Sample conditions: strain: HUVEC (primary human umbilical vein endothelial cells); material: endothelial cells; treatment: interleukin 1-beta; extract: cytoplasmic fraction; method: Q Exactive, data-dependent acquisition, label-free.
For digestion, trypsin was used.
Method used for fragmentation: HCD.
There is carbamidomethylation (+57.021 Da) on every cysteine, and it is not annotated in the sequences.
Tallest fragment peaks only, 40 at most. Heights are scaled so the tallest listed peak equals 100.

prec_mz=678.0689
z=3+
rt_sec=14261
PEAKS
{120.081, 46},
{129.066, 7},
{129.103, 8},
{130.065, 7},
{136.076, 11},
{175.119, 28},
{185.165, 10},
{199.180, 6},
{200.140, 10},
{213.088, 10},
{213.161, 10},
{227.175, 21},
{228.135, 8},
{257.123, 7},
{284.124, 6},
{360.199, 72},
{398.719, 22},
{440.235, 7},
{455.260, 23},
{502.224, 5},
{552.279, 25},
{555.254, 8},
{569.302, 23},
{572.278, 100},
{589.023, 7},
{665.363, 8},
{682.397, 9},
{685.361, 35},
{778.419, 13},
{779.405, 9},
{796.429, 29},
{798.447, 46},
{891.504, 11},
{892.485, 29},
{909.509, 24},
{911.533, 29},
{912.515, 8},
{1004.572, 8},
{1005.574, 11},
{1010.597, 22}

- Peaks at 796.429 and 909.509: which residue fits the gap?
  Spacing 113.080 -> leucine or isoleucine (L/I), residue mass 113.084.

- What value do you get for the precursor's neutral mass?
  In daltons, 2031.185, from (m/z − 1.00728) × 3.

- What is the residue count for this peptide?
  The peptide has 18 residues.

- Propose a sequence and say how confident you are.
  * QQLQALNLLVILLPDANR | 0.99

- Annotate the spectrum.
  175.119 = y1, 360.199 = y3, 572.278 = y5, 685.361 = y6, 798.447 = y7, 911.533 = y8, 1010.597 = y9, 257.123 = b2, 569.302 = b5, 796.429 = b7, 909.509 = b8, 555.254 = y5-NH3, 552.279 = b5-NH3, 665.363 = b6-NH3, 778.419 = b7-H2O, 779.405 = b7-NH3, 891.504 = b8-H2O, 892.485 = b8-NH3, 1005.574 = b9-NH3, 185.165 = internal-LV-CO, 199.180 = internal-LL-CO, 200.140 = internal-LN-CO, 213.088 = internal-PD, 213.161 = internal-LV, 227.175 = internal-LL, 228.135 = internal-LN, 284.124 = internal-PDA

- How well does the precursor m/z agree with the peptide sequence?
  Calc. m/z 678.0686, error +0.4 ppm.

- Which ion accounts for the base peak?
  m/z 572.278 represents y5, namely the last 5 residues (PDANR), charge 1+.